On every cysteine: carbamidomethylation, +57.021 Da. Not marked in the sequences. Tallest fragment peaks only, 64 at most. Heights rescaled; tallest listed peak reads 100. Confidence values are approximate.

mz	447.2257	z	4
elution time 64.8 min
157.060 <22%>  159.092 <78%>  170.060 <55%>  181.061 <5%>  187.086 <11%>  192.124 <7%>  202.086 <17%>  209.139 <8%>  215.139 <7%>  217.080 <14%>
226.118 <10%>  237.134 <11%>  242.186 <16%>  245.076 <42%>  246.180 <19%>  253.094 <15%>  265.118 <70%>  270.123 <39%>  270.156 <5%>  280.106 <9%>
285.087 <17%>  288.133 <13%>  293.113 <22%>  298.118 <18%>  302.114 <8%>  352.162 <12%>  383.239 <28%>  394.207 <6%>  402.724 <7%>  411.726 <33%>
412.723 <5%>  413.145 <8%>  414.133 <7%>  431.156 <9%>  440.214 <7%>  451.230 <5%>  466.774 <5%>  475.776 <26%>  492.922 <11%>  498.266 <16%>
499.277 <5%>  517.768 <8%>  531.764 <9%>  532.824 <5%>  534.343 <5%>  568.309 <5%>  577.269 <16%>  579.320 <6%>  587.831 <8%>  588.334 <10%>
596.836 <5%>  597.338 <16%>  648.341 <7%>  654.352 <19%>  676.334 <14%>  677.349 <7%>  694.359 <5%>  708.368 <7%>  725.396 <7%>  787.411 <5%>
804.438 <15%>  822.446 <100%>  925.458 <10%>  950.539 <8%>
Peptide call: YEWDEIKPQVDHVK, near certain
Mods: none
Molecular formula: C82H120N20O25
Calculated mass: 1784.8733 Da
Precursor error: +0.2 ppm
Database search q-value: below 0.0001
Organism: Cupriavidus metallidurans
Observed mass: 1784.874 Da
Identified fragments:
157.060 <22%>[none]  159.092 <78%>[immonium W]  170.060 <55%>[none]  181.061 <5%>[none]  187.086 <11%>[none]  192.124 <7%>[y3^2]  202.086 <17%>[none]  209.139 <8%>[HV-28 internal]  215.139 <7%>[none]  217.080 <14%>[DE-28 internal]
226.118 <10%>[PQ internal]  237.134 <11%>[HV internal]  242.186 <16%>[IK internal]  245.076 <42%>[DE internal]  246.180 <19%>[y2]  253.094 <15%>[DH internal]  265.118 <70%>[a2]  270.123 <39%>[none]  270.156 <5%>[none]  280.106 <9%>[none]
285.087 <17%>[none]  288.133 <13%>[none]  293.113 <22%>[b2]  298.118 <18%>[none]  302.114 <8%>[WD internal]  352.162 <12%>[VDH internal]  383.239 <28%>[y3]  394.207 <6%>[none]  402.724 <7%>[y7-18^2]  411.726 <33%>[y7^2]
412.723 <5%>[none]  413.145 <8%>[EWD-18 internal]  414.133 <7%>[none]  431.156 <9%>[EWD internal]  440.214 <7%>[PQVD internal]  451.230 <5%>[VDHV internal]  466.774 <5%>[y8-18^2]  475.776 <26%>[y8^2]  492.922 <11%>[none]  498.266 <16%>[y4]
499.277 <5%>[none]  517.768 <8%>[none]  531.764 <9%>[none]  532.824 <5%>[none]  534.343 <5%>[none]  568.309 <5%>[none]  577.269 <16%>[PQVDH internal]  579.320 <6%>[y5-18]  587.831 <8%>[y10-18^2]  588.334 <10%>[y10-18^2 13C]
596.836 <5%>[y10^2]  597.338 <16%>[y5]  648.341 <7%>[none]  654.352 <19%>[y11^2]  676.334 <14%>[none]  677.349 <7%>[none]  694.359 <5%>[none]  708.368 <7%>[y6-17]  725.396 <7%>[y6]  787.411 <5%>[none]
804.438 <15%>[y7-18]  822.446 <100%>[y7]  925.458 <10%>[none]  950.539 <8%>[y8]

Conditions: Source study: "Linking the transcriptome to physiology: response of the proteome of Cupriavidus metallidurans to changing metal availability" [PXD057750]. Origin (species): Cupriavidus metallidurans CH34. Recorded for this sample: medium: Tris-buffered mineral salt medium with sodium gluconate. The peptides result from digestion with trypsin. Fragment spectra were generated by HCD and measured on Orbitrap Exploris 480.